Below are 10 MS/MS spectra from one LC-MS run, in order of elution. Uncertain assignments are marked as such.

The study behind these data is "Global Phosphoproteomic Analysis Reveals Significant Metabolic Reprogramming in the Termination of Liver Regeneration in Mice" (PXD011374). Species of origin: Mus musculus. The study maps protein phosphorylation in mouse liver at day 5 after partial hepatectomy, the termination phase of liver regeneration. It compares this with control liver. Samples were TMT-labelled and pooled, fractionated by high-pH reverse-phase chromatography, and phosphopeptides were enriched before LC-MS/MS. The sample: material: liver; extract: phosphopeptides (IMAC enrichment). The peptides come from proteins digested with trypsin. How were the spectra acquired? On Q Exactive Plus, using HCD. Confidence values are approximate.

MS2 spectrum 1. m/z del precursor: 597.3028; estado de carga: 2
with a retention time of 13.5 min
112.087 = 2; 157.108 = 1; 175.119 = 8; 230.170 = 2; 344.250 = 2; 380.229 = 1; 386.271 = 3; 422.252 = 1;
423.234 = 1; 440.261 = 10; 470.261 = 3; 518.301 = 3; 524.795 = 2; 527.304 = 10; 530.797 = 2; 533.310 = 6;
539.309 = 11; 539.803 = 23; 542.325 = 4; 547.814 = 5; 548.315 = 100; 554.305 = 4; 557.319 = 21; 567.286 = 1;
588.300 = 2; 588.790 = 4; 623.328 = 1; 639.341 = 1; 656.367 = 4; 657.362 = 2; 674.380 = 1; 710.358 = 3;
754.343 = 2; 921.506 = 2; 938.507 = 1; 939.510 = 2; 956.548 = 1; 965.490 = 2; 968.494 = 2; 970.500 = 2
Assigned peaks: 175.119 = y(1) +R, 440.261 = y(4) +PPA, 554.305 = y(5) +N, 386.271 = b(1) +(+229.16)-R, 754.343 = b(4) +SS(+79.97)N, 157.108 = y(1)-H2O, 422.252 = y(4)-H2O, 423.234 = y(4)-NH3, 623.328 = y(6)-H3PO4, 710.358 = y(7)-H3PO4, 542.325 = b(3)-H3PO4, 656.367 = b(4)-H3PO4, 921.506 = b(7)-H3PO4, 548.315 = precursor-H3PO4 2+, 588.300 = precursor-H2O 2+, 588.790 = precursor-NH3 2+, 112.087 = immonium R-NH3, 230.170 = tag ion
Possible identities:
- (+229.16)-RSS(+79.97)NPPAR	80%
- (+229.16)-RS(+79.97)SNPPAR	20%
The peaks do not settle the modification site.

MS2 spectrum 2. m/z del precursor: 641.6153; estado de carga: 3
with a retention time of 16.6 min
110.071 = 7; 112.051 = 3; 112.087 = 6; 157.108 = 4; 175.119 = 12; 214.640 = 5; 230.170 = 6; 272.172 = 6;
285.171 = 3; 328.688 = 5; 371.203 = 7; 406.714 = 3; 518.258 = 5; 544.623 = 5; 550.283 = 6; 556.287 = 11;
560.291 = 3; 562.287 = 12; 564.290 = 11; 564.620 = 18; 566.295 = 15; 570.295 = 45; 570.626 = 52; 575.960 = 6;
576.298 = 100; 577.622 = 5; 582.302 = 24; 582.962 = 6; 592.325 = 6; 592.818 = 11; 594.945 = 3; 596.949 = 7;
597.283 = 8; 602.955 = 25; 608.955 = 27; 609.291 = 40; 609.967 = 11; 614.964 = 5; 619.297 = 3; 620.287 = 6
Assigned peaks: 175.119 = y(1) +R, 272.172 = y(2) +P, 214.640 = y(3) 2+ +R, 371.203 = y(6) 2+ +PSE, 157.108 = y(1)-H2O, 285.171 = b(3)-H3PO4 2+, 328.688 = b(4)-H3PO4 2+, 608.955 = precursor-H3PO4 3+, 112.087 = immonium R-NH3, 230.170 = tag ion, 609.291 = precursor-H3PO4 3+ isotope
Possible identities:
- (+229.16)-RNS(+79.97)SSSSS(+79.97)PSERPR	40%
- (+229.16)-RNSS(+79.97)SSSS(+79.97)PSERPR	10%
- (+229.16)-RNS(+79.97)SSSS(+79.97)SPSERPR	10%
- (+229.16)-RNS(+79.97)SSS(+79.97)SSPSERPR	5%
The peaks do not settle the modification site.

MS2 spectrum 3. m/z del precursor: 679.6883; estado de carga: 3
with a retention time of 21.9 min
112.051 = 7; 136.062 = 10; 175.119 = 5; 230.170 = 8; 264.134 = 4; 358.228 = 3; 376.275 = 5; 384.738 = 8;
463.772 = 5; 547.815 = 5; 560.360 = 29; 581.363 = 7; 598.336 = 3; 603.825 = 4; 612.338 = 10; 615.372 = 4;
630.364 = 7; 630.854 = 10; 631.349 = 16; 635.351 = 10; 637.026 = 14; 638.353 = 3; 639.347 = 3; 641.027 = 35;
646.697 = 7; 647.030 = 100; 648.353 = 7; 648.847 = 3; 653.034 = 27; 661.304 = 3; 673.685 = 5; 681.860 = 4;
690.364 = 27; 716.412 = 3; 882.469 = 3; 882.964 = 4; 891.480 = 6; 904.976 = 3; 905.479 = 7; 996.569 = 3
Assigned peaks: 376.275 = y(1) +K(+229.16), 560.360 = y(3) +PS, 384.738 = b(4) 2+, 463.772 = b(6) 2+ +SA, 547.815 = b(8) 2+ +PA, 612.338 = b(9) 2+ +E, 716.412 = y(5)-H3PO4, 603.825 = b(9)-NH3 2+, 690.364 = b(11)-H3PO4 2+, 647.030 = precursor-H3PO4 3+, 673.685 = precursor-H2O 3+, 230.170 = tag ion
Possible identities:
- (+229.16)-RRPESAPAESS(+79.97)PSK(+229.16)	80%
- (+229.16)-RRPESAPAES(+79.97)SPSK(+229.16)	10%
The peaks do not settle the modification site.

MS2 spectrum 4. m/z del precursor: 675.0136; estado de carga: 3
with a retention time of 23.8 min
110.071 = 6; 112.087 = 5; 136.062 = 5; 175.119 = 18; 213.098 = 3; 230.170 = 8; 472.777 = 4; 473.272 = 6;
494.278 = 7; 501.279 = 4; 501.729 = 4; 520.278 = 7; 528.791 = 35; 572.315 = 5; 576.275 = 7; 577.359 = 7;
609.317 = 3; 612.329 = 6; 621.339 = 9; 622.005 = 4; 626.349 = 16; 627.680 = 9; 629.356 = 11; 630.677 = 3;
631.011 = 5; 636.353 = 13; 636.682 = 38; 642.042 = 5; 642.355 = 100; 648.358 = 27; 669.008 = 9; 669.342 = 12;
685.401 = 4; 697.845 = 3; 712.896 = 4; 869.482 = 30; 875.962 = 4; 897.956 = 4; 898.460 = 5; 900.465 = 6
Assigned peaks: 175.119 = y(1) +R, 501.279 = y(4) +PTQ, 572.315 = y(5) +A, 685.401 = y(6) +L, 869.482 = y(8) +PS, 697.845 = y(12) 2+, 629.356 = b(3) +(+229.16)-RQD, 494.278 = b(6) 2+ +TTR, 612.329 = b(3)-NH3, 528.791 = b(7)-H3PO4 2+, 712.896 = b(11)-H3PO4 2+, 875.962 = b(14)-H3PO4 2+, 642.355 = precursor-H3PO4 3+, 669.008 = precursor-H2O 3+, 669.342 = precursor-NH3 3+, 112.087 = immonium R-NH3, 230.170 = tag ion
Possible identities:
- (+229.16)-RQDTTRS(+79.97)PSLAPTQR	98%
Monoisotopic mass: 2022.0211 Da
Share of listed intensity explained: 58%
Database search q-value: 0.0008

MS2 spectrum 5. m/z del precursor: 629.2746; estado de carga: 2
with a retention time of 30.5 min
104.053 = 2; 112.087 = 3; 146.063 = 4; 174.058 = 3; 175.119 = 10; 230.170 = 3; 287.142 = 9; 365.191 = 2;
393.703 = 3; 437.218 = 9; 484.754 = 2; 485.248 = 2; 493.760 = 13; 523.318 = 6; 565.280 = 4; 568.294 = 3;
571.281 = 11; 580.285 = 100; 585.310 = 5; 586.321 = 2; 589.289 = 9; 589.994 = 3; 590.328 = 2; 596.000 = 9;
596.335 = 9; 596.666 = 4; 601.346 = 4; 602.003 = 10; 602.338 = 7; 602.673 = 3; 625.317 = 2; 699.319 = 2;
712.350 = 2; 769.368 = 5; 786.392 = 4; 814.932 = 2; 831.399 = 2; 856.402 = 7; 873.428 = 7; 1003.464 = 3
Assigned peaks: 175.119 = y(1) +R, 174.058 = b(1) +(+42.01)-M, 287.142 = b(2) +L, 585.310 = y(5)-H3PO4, 365.191 = y(7)-H3PO4 2+, 786.392 = y(8)-H3PO4, 393.703 = y(8)-H3PO4 2+, 873.428 = y(9)-H3PO4, 437.218 = y(9)-H3PO4 2+, 493.760 = y(10)-H3PO4 2+, 146.063 = a(1), 580.285 = precursor-H3PO4 2+, 104.053 = immonium M, 112.087 = immonium R-NH3
Possible identities:
- (+42.01)-MLSGSGS(+79.97)QGRR	55%
- (+42.01)-MLSGS(+79.97)GSQGRR	40%
The peaks do not settle the modification site.

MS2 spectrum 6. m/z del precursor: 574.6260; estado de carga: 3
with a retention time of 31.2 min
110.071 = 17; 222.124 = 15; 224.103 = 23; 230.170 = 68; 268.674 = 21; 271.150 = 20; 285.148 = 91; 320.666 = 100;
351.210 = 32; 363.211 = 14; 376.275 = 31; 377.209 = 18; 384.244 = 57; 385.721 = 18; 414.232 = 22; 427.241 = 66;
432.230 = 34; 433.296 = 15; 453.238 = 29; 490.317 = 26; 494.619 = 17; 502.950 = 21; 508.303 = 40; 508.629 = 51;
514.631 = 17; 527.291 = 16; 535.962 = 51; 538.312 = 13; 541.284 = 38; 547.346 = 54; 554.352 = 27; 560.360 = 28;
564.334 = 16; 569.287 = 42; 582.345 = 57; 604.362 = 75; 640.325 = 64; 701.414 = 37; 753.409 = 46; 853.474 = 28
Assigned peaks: 376.275 = y(1) +K(+229.16), 433.296 = y(2) +G, 490.317 = y(3) +G, 547.346 = y(4) +G, 604.362 = y(5) +G, 701.414 = y(6) +P, 351.210 = y(6) 2+, 432.230 = b(2) +(+229.16)-SD, 569.287 = b(3) +H, 285.148 = b(3) 2+, 640.325 = b(4) +A, 320.666 = b(4) 2+, 753.409 = b(5) +L, 377.209 = b(5) 2+, 385.721 = y(7)-H3PO4 2+, 110.071 = immonium H, 230.170 = tag ion
Possible identities:
- (+229.16)-SDHALTS(+79.97)PGGGGK(+229.16)	95%
Monoisotopic mass: 1720.8551 Da
Share of listed intensity explained: 53%

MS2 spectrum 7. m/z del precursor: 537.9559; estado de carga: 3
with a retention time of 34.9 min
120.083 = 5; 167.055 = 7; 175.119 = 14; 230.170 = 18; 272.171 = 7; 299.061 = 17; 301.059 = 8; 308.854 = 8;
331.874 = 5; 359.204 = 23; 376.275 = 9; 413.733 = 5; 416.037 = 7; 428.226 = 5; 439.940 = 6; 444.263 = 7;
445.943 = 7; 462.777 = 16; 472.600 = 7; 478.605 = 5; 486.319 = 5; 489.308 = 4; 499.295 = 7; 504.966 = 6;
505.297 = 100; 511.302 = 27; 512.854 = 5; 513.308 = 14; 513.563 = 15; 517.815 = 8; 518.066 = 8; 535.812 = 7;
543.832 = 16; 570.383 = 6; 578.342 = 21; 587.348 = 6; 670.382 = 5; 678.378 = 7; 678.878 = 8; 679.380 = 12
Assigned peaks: 175.119 = y(1) +R, 359.204 = y(3) +PS, 444.263 = b(2) +(+229.16)-VD, 486.319 = b(5) 2+ +GK(+229.16)L, 543.832 = b(6) 2+ +D, 428.226 = y(4)-H3PO4, 535.812 = y(8)-H3PO4 2+, 578.342 = b(7)-H3PO4 2+, 670.382 = b(9)-H3PO4 2+, 505.297 = precursor-H3PO4 3+, 230.170 = tag ion
Possible identities:
- (+229.16)-VDGK(+229.16)LDS(+79.97)PSR	99%
Monoisotopic mass: 1610.8435 Da
Share of listed intensity explained: 47%

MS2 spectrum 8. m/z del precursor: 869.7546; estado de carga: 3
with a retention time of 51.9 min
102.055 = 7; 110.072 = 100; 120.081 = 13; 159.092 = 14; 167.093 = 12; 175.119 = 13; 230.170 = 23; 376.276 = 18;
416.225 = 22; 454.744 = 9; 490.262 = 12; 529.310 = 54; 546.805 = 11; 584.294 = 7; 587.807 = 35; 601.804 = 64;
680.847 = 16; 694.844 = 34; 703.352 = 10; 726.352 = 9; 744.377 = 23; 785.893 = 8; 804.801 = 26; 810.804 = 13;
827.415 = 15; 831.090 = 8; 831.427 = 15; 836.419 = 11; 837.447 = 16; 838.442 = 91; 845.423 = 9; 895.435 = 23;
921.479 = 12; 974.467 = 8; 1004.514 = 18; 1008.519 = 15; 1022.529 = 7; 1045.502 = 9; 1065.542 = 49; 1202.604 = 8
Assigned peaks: 175.119 = y(1) +R, 416.225 = y(4) +PGS, 529.310 = y(5) +I, 838.442 = y(8) +PPD, 895.435 = b(7), 1008.519 = b(8) +L, 1065.542 = b(9) +G, 1202.604 = b(10) +H, 601.804 = b(10) 2+, 694.844 = b(11) 2+ +W, 744.377 = b(12) 2+ +V, 921.479 = y(9)-H3PO4, 1022.529 = y(10)-H3PO4, 785.893 = b(13)-H2O 2+, 836.419 = b(14)-H3PO4 2+, 102.055 = immonium E, 110.072 = immonium H, 120.081 = immonium F, 159.092 = immonium W, 230.170 = tag ion
Possible identities:
- (+229.16)-SFGSGTELGHWVTT(+79.97)PPDIPGSR	90%
- (+229.16)-SFGSGTELGHWVT(+79.97)TPPDIPGSR	10%
The peaks do not settle the modification site.
Monoisotopic mass: 2606.2369 Da
Share of listed intensity explained: 68%
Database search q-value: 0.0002

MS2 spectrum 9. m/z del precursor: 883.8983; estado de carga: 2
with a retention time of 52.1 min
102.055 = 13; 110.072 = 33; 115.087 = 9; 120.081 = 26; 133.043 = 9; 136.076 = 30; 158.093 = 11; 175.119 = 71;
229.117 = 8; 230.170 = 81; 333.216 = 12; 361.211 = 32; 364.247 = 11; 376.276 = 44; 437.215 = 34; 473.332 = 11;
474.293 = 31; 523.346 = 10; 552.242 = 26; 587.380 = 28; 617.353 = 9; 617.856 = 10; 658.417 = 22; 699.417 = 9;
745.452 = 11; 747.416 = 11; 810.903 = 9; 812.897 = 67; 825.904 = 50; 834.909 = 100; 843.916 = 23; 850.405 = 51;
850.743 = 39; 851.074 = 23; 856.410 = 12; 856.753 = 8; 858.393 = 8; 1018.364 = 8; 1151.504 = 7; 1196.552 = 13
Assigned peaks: 175.119 = y(1) +R, 437.215 = y(3) +FD, 552.242 = y(4) +D, 361.211 = b(1) +(+229.16)-M, 474.293 = b(2) +L, 587.380 = b(3) +L, 658.417 = b(4) +A, 745.452 = b(5) +S, 158.093 = y(1)-NH3, 333.216 = a(1), 834.909 = precursor-H3PO4 2+, 120.081 = immonium F, 230.170 = tag ion
Possible identities:
- (+229.16)-MLLASTS(+79.97)SDDFDR	40%
- (+229.16)-MLLASTSS(+79.97)DDFDR	30%
- (+229.16)-MLLAST(+79.97)SSDDFDR	20%
- (+229.16)-MLLAS(+79.97)TSSDDFDR	5%
The peaks do not settle the modification site.

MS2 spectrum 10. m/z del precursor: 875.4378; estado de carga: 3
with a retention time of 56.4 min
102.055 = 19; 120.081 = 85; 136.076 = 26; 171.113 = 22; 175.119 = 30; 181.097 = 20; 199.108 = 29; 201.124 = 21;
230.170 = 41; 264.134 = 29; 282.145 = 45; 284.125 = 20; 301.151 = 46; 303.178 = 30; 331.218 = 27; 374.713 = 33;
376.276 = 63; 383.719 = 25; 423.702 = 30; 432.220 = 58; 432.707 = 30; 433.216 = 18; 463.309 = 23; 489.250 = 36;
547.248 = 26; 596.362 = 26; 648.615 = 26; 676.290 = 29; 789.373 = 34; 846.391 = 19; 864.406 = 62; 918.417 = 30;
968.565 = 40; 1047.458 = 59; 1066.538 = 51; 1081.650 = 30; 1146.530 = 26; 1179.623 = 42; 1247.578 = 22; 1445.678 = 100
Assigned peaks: 175.119 = y(1) +R, 303.178 = y(3) +GA, 432.220 = y(4) +E, 547.248 = y(5) +D, 676.290 = y(6) +E, 789.373 = y(7) +L, 918.417 = y(8) +E, 1047.458 = y(9) +E, 1146.530 = y(10) +V, 1247.578 = y(11) +T, 1445.678 = y(13) +PT, 331.218 = b(1) +(+229.16)-T, 1066.538 = b(8), 1179.623 = b(9) +L, 596.362 = b(4)-H3PO4, 864.406 = b(6)-H2O, 968.565 = b(8)-H3PO4, 1081.650 = b(9)-H3PO4, 171.113 = int(PT-CO), 181.097 = int(PT-H2O), 199.108 = int(PT), 201.124 = int(VT), 102.055 = immonium E, 230.170 = tag ion
Possible identities:
- (+229.16)-TPS(+79.97)VTSLALPTTVEELEDEGAR	75%
- (+229.16)-TPSVT(+79.97)SLALPTTVEELEDEGAR	15%
- (+229.16)-TPSVTS(+79.97)LALPTTVEELEDEGAR	5%
The peaks do not settle the modification site.